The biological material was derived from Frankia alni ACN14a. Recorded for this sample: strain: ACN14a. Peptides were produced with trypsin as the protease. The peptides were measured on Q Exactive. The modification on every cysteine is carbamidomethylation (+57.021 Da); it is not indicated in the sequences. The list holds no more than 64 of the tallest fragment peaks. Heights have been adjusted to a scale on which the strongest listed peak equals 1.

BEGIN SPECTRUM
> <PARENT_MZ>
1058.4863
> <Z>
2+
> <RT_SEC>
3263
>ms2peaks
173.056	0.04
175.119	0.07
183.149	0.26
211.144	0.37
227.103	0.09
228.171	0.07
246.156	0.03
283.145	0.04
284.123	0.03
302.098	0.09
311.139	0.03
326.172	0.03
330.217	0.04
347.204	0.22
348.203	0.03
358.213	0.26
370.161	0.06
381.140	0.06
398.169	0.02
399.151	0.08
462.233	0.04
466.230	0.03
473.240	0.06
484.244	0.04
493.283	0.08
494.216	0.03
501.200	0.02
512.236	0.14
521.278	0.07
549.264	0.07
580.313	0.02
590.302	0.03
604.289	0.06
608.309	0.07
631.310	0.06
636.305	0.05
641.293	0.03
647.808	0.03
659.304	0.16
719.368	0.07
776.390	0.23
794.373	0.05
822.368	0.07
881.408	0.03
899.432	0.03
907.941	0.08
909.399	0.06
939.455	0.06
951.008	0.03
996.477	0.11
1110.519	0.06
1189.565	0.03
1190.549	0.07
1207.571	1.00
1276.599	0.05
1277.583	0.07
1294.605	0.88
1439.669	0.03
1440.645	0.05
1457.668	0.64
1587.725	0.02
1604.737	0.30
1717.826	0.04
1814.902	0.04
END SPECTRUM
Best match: DGEPLFYSPNGYGGLSDTAR (near certain)
Mods: none | Formula: C93H134N24O33 | Explained intensity: 91% | Bonds covered: 17 of 19 | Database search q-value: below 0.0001 | Protein: Glutamine synthetase (glnA, Q0RFE4) | Location: 280-299 | Measured neutral mass: 2114.958 Da | Residues whose order the peaks leave open: D1-G2, G14-L15
Peak assignments:
173.056  b2
175.119  y1
183.149  int(PL-CO)
211.144  int(PL)
227.103  int(EP)
246.156  y2
283.145  int(FY-CO)
284.123  int(GEP)
302.098  b3
311.139  int(FY)
347.204  y3
358.213  int(PLF)
381.140  b4-H2O
398.169  int(FYS)
399.151  b4
462.233  y4
484.244  a5
512.236  b5
521.278  int(PLFY)
549.264  y5
604.289  y12++
608.309  int(PLFYS)
631.310  a6
641.293  b6-H2O
647.808  y13++
659.304  b6
719.368  y7
776.390  y8
794.373  a7
822.368  b7
881.408  a8
899.432  y17-NH3++
907.941  y17++
909.399  b8
939.455  y9
996.477  y10
1110.519  y11
1189.565  y12-H2O
1190.549  y12-NH3
1207.571  y12
1276.599  y13-H2O
1277.583  y13-NH3
1294.605  y13
1439.669  y14-H2O
1440.645  y14-NH3
1457.668  y14
1604.737  y15
1717.826  y16